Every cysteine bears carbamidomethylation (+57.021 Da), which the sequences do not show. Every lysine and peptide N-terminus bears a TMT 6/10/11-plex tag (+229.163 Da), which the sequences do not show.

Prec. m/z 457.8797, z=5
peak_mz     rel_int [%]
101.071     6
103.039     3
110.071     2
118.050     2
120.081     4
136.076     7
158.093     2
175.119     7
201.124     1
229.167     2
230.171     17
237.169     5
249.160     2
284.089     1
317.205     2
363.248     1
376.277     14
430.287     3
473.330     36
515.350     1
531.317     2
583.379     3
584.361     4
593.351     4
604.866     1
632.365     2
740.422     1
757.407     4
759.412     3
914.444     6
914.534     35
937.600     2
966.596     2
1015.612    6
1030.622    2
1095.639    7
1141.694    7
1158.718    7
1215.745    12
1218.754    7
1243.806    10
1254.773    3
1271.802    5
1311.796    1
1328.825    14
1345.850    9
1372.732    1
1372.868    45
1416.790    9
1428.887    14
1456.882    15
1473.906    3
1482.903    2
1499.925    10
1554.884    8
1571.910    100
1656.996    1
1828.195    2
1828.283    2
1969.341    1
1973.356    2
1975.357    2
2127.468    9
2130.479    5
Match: RPKNFGIGQDIQPK
Posterior probability: 99%
Other candidates: nothing close
Formula: C95[13C]12H176N25[15N]3O26 | Mass error: -0.1 ppm | Matched intensity: 54%
Peak labels:
m/z 376.277: y1
m/z 473.330: y2
m/z 237.169: y2++
m/z 1158.718: b6
m/z 1271.802: b7
m/z 1328.825: b8
m/z 1456.882: b9
m/z 1571.910: b10
m/z 583.379: y3-H2O
m/z 584.361: y3-NH3
m/z 937.600: b4-NH3
m/z 1141.694: b6-NH3
m/z 1254.773: b7-NH3
m/z 1311.796: b8-NH3
m/z 1554.884: b10-NH3
m/z 1243.806: a7
m/z 1428.887: a9
m/z 101.071: imm. Q
m/z 120.081: imm. F
m/z 230.171: cleaved tag

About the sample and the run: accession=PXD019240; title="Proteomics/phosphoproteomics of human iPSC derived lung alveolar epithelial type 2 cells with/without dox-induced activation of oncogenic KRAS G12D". The biological source of the sample is Homo sapiens. Experimental condition: strain: iPSC line with NKX2-1 GFP and SFTPC tdTomato reporters; material: iPSC-derived alveolar epithelial type 2 cells; genotype: doxycycline-inducible KRAS G12D in AAVS1; extract: whole proteome; tmt mix: doxycycline vs vehicle. Digestion was done with trypsin. The instrument used was Q Exactive HF-X. Processing: isotope clusters collapsed and converted to charge 1; other peaks left as measured.